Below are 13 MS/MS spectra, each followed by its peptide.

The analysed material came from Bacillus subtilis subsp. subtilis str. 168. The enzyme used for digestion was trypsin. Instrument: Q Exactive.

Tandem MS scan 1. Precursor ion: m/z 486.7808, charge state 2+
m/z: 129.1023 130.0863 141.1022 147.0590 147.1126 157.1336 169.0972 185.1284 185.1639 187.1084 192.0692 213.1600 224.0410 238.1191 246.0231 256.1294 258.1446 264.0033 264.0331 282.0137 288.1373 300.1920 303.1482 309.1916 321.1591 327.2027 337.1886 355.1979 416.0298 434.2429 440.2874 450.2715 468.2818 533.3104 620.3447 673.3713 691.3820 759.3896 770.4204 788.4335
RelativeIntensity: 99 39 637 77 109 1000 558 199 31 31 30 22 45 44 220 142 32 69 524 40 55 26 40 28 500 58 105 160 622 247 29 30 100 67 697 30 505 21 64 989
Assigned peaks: y1-18 at 129.1023 | y1-17 at 130.0863 | internal PA-28 at 141.1022 | y1 at 147.1126 | a2 at 157.1336 | internal PA at 169.0972 | b2 at 185.1284 | internal VI-28 at 185.1639 | internal SV at 187.1084 | internal VI at 213.1600 | internal PAS-18 at 238.1191 | internal PAS at 256.1294 | internal ASV at 258.1446 | internal IC[+71.0371] at 288.1373 | internal SVI at 300.1920 | y2-18 at 303.1482 | y2 at 321.1591 | y6-18^2 at 337.1886 | internal PASV at 355.1979 | y3 at 434.2429 | internal PASVI at 468.2818 | y4 at 533.3104 | y5 at 620.3447 | y6-18 at 673.3713 | y6 at 691.3820 | y7-18 at 770.4204 | y7 at 788.4335
Call: AIPASVIC[+71.0371]K
Estimated confidence: 90%

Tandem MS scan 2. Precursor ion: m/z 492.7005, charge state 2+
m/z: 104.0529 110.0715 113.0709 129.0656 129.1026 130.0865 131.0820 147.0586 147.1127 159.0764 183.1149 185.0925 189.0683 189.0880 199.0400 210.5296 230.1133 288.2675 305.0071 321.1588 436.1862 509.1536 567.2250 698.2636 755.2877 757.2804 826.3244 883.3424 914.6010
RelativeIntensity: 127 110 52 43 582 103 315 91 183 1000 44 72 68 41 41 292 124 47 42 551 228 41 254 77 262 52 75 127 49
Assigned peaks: M immonium at 104.0529 | internal GA at 129.0656 | y1-18 at 129.1026 | y1-17 at 130.0865 | a2 at 131.0820 | y1 at 147.1127 | b2 at 159.0764 | internal GM at 189.0683 | b3 at 230.1133 | y2 at 321.1588 | y3 at 436.1862 | y4 at 567.2250 | y5 at 698.2636 | y6 at 755.2877 | y7 at 826.3244 | y8 at 883.3424
Call: TGAGMMDC[+71.0371]K
Estimated confidence: 90%

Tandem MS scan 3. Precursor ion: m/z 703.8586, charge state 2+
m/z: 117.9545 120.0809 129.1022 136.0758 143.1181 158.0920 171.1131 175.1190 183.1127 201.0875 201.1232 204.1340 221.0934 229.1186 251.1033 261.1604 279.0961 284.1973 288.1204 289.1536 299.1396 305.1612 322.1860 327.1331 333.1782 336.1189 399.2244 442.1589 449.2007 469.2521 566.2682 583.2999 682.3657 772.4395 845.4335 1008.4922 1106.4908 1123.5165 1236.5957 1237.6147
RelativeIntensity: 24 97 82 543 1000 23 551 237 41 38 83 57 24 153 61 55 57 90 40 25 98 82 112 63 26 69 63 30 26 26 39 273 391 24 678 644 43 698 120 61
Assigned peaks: F immonium at 120.0809 | Y immonium at 136.0758 | a2 at 143.1181 | y1-17 at 158.0920 | b2 at 171.1131 | y1 at 175.1190 | internal LD-28 at 201.1232 | internal LD at 229.1186 | internal DY-28 at 251.1033 | internal DY at 279.0961 | b3 at 284.1973 | internal YY-28 at 299.1396 | y2-17 at 305.1612 | y2 at 322.1860 | internal YY at 327.1331 | y5-17^2 at 333.1782 | b4 at 399.2244 | internal DYY at 442.1589 | y3 at 469.2521 | y4-17 at 566.2682 | y4 at 583.2999 | y5 at 682.3657 | y6 at 845.4335 | y7 at 1008.4922 | y8-17 at 1106.4908 | y8 at 1123.5165 | y9 at 1236.5957
Call: GLLDYYVNFFR
Estimated confidence: 99%
Monoisotopic mass: 1405.7030 Da
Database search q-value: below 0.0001

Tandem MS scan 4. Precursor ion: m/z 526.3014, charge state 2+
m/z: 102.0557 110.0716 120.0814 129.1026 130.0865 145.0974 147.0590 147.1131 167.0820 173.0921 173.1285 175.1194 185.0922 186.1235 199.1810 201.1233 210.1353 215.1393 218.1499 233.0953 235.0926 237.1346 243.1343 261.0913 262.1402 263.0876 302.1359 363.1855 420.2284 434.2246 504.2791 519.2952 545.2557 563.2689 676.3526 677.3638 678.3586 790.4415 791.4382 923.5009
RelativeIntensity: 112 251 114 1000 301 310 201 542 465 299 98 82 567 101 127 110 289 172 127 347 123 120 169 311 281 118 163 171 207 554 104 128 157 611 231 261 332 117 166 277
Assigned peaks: F immonium at 120.0814 | y1-18 at 129.1026 | y1-17 at 130.0865 | y1 at 147.1131 | b2 at 186.1235 | y3 at 420.2284 | y4 at 519.2952 | y8 at 923.5009
Call: KGSLFVC[+71.0371]VK
Estimated confidence: 90%

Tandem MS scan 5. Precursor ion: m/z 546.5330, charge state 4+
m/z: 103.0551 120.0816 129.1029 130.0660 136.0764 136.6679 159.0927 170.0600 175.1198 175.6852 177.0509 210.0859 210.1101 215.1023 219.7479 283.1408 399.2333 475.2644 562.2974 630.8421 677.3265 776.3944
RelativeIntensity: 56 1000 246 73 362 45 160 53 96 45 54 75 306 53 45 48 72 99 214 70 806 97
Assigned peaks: F immonium at 120.0816 | Y immonium at 136.0764 | y1 at 175.1198 | internal VD at 215.1023 | b3-17 at 283.1408 | b4 at 399.2333 | y4 at 475.2644 | y5 at 562.2974 | b12^2 at 630.8421 | y6 at 677.3265 | y7 at 776.3944
Call: GNKVDVVKGEAYFVDSNSVR
Estimated confidence: 90%
Monoisotopic mass: 2182.1018 Da
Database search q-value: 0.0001

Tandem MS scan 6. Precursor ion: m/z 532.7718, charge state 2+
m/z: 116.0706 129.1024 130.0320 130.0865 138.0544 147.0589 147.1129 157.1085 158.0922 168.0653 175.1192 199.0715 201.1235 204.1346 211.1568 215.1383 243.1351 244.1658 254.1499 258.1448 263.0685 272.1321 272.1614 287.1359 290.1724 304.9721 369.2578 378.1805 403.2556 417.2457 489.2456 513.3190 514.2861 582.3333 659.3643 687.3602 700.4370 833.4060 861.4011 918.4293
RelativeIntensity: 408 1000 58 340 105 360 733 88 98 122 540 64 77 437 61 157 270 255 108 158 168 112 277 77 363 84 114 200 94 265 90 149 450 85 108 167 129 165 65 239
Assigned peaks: y1-18 at 129.1024 | y1-17 at 130.0865 | y1 at 147.1129 | y2 at 204.1346 | internal IGS at 258.1448 | b3 at 369.2578 | y3 at 378.1805 | b5 at 513.3190 | a6 at 659.3643 | b6 at 687.3602 | b7 at 861.4011 | b8 at 918.4293
Call: RVIGSC[+71.0371]C[+71.0371]GK
Estimated confidence: 90%

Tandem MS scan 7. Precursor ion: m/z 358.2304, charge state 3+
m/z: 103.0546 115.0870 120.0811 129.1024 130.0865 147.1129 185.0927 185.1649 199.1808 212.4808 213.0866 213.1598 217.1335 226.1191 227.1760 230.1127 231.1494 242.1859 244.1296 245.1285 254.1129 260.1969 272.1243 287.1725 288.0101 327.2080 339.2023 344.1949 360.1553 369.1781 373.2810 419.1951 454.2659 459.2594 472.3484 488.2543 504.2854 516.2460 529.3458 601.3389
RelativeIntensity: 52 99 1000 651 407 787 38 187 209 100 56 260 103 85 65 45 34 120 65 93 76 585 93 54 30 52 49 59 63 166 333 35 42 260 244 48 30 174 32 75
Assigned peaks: F immonium at 120.0811 | y1-18 at 129.1024 | y1-17 at 130.0865 | y1 at 147.1129 | internal DP-28 at 185.0927 | internal VL-28 at 185.1649 | internal LL-28 at 199.1808 | internal DP at 213.0866 | internal VL at 213.1598 | internal PF-28 at 217.1335 | internal LL at 227.1760 | b2 at 242.1859 | internal KD at 244.1296 | internal PF at 245.1285 | y2 at 260.1969 | b3-18 at 339.2023 | internal PFV at 344.1949 | internal DPF at 360.1553 | y3 at 373.2810 | b4 at 454.2659 | y4 at 472.3484 | internal KDPF at 488.2543 | b5 at 601.3389
Call: IKDPFVLLK
Estimated confidence: 99%
Monoisotopic mass: 1071.6692 Da
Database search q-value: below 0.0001

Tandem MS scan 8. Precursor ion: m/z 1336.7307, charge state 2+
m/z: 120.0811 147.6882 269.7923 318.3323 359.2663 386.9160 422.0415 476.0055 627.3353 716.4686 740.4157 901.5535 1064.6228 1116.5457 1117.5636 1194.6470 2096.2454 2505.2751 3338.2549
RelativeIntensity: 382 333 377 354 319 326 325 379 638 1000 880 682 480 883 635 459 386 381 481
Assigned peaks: F immonium at 120.0811 | y3 at 359.2663 | b6 at 627.3353 | y6 at 716.4686 | b7 at 740.4157 | y8 at 901.5535 | y9 at 1064.6228
Call: GEIVEVLVENGQLVEYGQPLFLVK
Estimated confidence: 90%
Monoisotopic mass: 2671.4473 Da
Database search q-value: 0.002

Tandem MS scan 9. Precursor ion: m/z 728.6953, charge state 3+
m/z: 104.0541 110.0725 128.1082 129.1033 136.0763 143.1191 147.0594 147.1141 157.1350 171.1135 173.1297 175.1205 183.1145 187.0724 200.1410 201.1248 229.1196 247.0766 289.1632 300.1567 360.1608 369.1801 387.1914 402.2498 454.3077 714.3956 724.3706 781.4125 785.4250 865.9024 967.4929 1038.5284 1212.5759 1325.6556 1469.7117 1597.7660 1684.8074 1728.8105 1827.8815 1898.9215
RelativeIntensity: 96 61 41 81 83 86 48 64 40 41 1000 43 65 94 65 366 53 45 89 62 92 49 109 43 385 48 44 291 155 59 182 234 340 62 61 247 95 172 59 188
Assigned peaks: M immonium at 104.0541 | H immonium at 110.0725 | internal GI-28 at 143.1191 | internal GI at 171.1135 | a2 at 173.1297 | y1 at 175.1205 | b2-18 at 183.1145 | internal EG at 187.0724 | b2 at 201.1248 | internal LD at 229.1196 | internal DM at 247.0766 | y2 at 289.1632 | internal LEG at 300.1567 | internal LDM at 360.1608 | b4-18 at 369.1801 | b4 at 387.1914 | y3 at 402.2498 | y7 at 781.4125 | y8 at 967.4929 | y9 at 1038.5284 | y10 at 1212.5759 | y11 at 1325.6556 | y14 at 1684.8074
Call: SLEGILDMLC[+71.0371]AWGANHINR
Estimated confidence: 90%

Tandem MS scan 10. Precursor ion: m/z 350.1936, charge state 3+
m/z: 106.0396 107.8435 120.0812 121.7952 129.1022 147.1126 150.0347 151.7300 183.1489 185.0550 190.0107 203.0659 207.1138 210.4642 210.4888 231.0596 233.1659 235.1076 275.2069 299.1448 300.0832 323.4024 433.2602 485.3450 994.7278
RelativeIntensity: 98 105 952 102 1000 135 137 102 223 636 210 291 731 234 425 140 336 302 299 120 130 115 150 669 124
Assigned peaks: F immonium at 120.0812 | y1-18 at 129.1022 | y1 at 147.1126 | a2 at 203.0659 | b2 at 231.0596 | y2 at 275.2069 | b3-18 at 300.0832 | y4 at 485.3450
Call: DDSFVPLKK
Estimated confidence: 99%
Monoisotopic mass: 1047.5601 Da
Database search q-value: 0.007

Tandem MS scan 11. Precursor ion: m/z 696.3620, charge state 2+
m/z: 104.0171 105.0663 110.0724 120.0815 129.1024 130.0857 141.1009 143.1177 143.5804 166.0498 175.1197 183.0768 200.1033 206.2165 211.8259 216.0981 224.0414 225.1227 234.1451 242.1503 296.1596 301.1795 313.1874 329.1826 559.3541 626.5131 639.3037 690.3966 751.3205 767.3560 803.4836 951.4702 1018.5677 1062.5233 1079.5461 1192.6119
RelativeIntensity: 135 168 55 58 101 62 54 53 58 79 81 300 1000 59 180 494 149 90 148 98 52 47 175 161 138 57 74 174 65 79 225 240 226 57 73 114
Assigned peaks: F immonium at 120.0815 | y1-18 at 129.1024 | y1-17 at 130.0857 | b2-17 at 183.0768 | b2 at 200.1033 | y2 at 234.1451 | internal QI at 242.1503 | b3-17 at 296.1596 | b3 at 313.1874 | y5 at 639.3037 | y6 at 767.3560 | y8 at 951.4702 | y9-17 at 1062.5233 | y9 at 1079.5461 | y10 at 1192.6119
Call: AQIQALQEEFSK
Estimated confidence: 99%
Monoisotopic mass: 1390.7092 Da
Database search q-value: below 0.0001

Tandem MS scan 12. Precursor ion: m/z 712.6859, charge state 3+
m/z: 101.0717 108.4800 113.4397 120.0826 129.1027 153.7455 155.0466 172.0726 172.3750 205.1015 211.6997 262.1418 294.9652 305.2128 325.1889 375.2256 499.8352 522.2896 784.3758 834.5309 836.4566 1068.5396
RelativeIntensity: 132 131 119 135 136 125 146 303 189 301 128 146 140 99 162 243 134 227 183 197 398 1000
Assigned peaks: Q immonium at 101.0717 | F immonium at 120.0826 | y1-18 at 129.1027 | b2-17 at 155.0466 | b2 at 172.0726 | y2 at 262.1418 | internal PGGL at 325.1889 | y3 at 375.2256 | y4 at 522.2896 | y7 at 836.4566 | y9 at 1068.5396
Call: GNPGGLMEQAITMSNLFIDK
Estimated confidence: 90%
Monoisotopic mass: 2135.0391 Da
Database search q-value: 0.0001

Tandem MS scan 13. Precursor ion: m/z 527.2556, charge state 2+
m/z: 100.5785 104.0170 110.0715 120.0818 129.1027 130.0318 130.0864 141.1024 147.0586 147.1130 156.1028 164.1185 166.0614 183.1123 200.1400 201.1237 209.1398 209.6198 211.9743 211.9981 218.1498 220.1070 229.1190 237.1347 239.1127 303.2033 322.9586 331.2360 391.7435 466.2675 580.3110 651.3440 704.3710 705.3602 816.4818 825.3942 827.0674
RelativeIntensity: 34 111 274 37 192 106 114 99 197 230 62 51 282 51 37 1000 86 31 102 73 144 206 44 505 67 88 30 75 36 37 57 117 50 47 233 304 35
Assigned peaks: y1-18 at 129.1027 | y1-17 at 130.0864 | y1 at 147.1130 | a2 at 201.1237 | b2 at 229.1190 | y3 at 303.2033 | y4 at 466.2675 | y5 at 580.3110 | y6 at 651.3440 | y7 at 825.3942
Call: DIC[+71.0371]ANYGVK
Estimated confidence: 90%